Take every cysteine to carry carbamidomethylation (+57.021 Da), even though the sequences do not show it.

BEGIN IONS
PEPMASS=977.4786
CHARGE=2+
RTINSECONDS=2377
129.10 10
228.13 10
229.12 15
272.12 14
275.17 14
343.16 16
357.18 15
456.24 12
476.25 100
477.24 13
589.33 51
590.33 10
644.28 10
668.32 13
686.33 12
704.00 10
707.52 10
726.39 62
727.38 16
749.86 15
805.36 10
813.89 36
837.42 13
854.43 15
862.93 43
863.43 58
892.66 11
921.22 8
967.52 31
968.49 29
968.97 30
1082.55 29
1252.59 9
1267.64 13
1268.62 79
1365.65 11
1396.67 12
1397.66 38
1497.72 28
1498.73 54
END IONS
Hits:
- LDVGATEGQ(+0.98)DLQHISNQK 99%
Modifications: deamidation on Q9; Formula: C81H132N24O32; Error: -0.7 ppm; Matched intensity: 80%; Taxon: Homo sapiens; Neutral mass: 1952.943 Da
Fragment ions: y4 = 476.25; y11 = 1268.62; y6 = 726.39; y16²⁺ = 863.43; y13 = 1498.73; y5 = 589.33; y12 = 1397.66; y15²⁺ = 813.89; y8 = 967.52; precursor-NH3²⁺ = 968.97; y9 = 1082.55; precursor-H2O²⁺ = 968.49; internal DVGA = 343.16; internal DLQ = 357.18; y13²⁺ = 749.86; y7 = 854.43; b2 = 229.12; internal DVG = 272.12; y2 = 275.17; b7-H2O = 668.32; y7-NH3 = 837.42; b5 = 456.24; b7 = 686.33; b13 = 1365.65; internal VGA = 228.13; y15-NH3²⁺ = 805.36; y1-H2O = 129.10

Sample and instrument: The sample was sourced from Homo sapiens. Enzymatic digestion was performed using trypsin. Fragment ions were generated by HCD.